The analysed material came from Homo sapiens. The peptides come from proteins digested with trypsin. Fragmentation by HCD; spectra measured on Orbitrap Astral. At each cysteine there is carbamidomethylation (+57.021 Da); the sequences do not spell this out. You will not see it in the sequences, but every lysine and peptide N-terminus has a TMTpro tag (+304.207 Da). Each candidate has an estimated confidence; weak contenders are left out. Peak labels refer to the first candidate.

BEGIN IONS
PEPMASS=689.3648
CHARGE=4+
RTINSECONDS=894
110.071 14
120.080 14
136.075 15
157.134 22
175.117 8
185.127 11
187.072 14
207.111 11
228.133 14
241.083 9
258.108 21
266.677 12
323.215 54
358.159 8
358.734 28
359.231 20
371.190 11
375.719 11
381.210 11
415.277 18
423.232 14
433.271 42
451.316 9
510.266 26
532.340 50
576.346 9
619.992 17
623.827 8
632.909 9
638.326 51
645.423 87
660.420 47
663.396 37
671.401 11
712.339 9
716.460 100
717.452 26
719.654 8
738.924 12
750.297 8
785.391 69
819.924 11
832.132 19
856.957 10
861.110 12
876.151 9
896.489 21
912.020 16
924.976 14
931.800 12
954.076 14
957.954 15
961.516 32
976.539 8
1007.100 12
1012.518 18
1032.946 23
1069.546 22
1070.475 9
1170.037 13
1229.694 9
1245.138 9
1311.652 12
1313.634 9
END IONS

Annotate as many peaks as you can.
y1 (175.117), y3 (423.232), y4 (510.266), y5 (638.326), y6 (785.391), y8 (1012.518), y9 (1069.546), y11 (1311.652), b1 (433.271), b2 (532.340), b3 (645.423), b4 (716.460), y12-NH3++ (712.339), int. ADA (258.108), int. VEE (358.159), int. ALAD (371.190), immonium F (120.080)

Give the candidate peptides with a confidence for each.
QVIALADAVEENQGNLFQSFTR, probability 0.99

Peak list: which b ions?
b1, b2, b3 and b4.

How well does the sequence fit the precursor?
The calculated m/z is 689.3650, so the error is -0.3 ppm.